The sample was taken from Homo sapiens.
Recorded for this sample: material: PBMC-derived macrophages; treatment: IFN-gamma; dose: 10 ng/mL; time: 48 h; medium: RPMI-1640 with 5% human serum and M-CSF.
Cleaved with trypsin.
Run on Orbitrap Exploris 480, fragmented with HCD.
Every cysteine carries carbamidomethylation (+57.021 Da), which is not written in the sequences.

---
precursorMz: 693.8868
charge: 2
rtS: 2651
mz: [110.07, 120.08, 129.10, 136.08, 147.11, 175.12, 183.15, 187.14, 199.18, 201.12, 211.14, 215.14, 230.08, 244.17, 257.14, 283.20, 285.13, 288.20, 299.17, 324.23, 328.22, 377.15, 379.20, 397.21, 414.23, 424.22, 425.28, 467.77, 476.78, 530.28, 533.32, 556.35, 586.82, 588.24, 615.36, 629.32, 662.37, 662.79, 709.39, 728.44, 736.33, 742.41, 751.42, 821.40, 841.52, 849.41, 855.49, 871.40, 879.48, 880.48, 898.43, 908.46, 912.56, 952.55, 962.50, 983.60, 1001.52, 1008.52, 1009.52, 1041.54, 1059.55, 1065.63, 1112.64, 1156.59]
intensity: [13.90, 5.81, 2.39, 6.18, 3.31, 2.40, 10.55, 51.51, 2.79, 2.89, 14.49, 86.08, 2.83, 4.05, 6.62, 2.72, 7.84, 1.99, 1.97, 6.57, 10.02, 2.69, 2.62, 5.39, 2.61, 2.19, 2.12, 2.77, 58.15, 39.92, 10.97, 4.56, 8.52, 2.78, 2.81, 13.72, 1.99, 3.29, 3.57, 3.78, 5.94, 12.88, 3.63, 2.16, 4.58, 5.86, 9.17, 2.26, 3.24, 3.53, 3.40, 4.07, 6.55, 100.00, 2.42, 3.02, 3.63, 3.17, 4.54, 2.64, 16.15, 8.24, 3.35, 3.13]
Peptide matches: unknown